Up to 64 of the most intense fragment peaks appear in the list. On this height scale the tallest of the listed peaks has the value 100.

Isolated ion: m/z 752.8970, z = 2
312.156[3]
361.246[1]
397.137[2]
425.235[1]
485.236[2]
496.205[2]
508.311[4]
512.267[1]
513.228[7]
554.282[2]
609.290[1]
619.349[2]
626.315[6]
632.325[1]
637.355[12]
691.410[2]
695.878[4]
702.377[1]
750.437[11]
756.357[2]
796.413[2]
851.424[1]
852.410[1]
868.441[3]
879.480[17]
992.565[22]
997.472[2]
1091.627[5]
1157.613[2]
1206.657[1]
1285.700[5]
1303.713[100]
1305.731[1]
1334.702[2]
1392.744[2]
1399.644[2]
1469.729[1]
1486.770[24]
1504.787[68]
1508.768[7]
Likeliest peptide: NSPDVLEIEFK[hydroxyisobutyryl]K (strong)
Modifications: hydroxyisobutyrylation on K11; Calculated monoisotopic mass: 1503.7821 Da; Bonds covered: 10 of 11; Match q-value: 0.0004; Taxon: Mus musculus; Order taken from the database: K11-K12
Annotated peaks: 312.156 is PDV internal | 361.246 is y(2)+ | 397.137 is b(4)-NH3+ | 425.235 is PDVL internal | 485.236 is a(5)+ | 496.205 is b(5)-NH3+ | 508.311 is y(3)+ | 513.228 is b(5)+ | 554.282 is PDVLE internal | 609.290 is b(6)-NH3+ | 619.349 is y(4)-H2O+ | 626.315 is b(6)+ | 637.355 is y(4)+ | 695.878 is y(11)++ | 750.437 is y(5)+ | 851.424 is b(8)-NH3+ | 868.441 is b(8)+ | 879.480 is y(6)+ | 992.565 is y(7)+ | 997.472 is b(9)+ | 1091.627 is y(8)+ | 1206.657 is y(9)+ | 1285.700 is y(10)-H2O+ | 1303.713 is y(10)+ | 1504.787 is p+

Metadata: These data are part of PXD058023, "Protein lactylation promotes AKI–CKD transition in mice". Sample origin: Mus musculus. Recorded for this sample: material: kidney. Digest: trypsin. The instrument was timsTOF Pro. The peak lists were processed by MaxQuant, which moves fragments of known charge to their 1+ m/z.